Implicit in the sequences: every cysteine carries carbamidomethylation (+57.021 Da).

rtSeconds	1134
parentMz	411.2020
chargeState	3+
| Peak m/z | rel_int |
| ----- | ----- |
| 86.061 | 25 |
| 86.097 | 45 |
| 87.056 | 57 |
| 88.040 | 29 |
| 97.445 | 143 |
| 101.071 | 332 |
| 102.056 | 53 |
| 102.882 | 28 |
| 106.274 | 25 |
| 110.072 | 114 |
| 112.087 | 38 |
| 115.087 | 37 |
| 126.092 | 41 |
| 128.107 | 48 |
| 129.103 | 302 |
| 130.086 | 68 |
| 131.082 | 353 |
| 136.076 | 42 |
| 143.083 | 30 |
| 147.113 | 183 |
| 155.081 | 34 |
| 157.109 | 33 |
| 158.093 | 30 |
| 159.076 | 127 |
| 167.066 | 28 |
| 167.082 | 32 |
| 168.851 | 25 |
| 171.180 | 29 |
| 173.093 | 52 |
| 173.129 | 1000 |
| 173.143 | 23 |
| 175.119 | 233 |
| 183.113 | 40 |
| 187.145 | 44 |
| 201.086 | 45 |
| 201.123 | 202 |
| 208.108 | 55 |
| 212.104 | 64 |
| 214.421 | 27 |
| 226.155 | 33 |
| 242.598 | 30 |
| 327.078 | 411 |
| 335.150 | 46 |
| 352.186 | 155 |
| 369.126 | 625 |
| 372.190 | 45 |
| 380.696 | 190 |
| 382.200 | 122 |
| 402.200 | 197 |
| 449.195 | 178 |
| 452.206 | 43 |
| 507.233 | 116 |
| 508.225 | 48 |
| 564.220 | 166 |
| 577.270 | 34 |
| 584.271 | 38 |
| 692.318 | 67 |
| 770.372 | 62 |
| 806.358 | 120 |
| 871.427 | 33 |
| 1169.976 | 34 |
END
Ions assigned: 175.119 = y1 +R | 335.150 = y2 +C | 449.195 = y3 +N | 564.220 = y4 +D | 692.318 = y5 +K | 806.358 = y6 +N | 452.206 = y7++ +P | 201.123 = b2 +TV | 157.109 = y1-H2O | 158.093 = y1-NH3 | 507.233 = y8-H2O++ | 183.113 = b2-H2O | 173.129 = a2 | 87.056 = imm N | 88.040 = imm D | 101.071 = imm Q | 112.087 = imm R-NH3
Sequence: TVQPNKDNCR, highly likely, 90%
PTMs: only the fixed ones; Theoretical neutral mass: 1230.5775 Da; Precursor mass error: +5.4 ppm; Explained intensity: 40%; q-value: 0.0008; Source protein: RAS protein activator like 2 (Rasal2, E9PW37); Position in protein: 303-312; Precursor neutral mass: 1230.584 Da

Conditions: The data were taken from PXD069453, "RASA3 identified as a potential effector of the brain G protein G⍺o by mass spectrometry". Material from Mus musculus was analysed. Sample conditions: material: whole brain lysate immunoprecipitate; treatment: control IgG IP; extract: gel plug in-gel tryptic digest. Digestion: trypsin. These are HCD spectra acquired on Q Exactive Plus.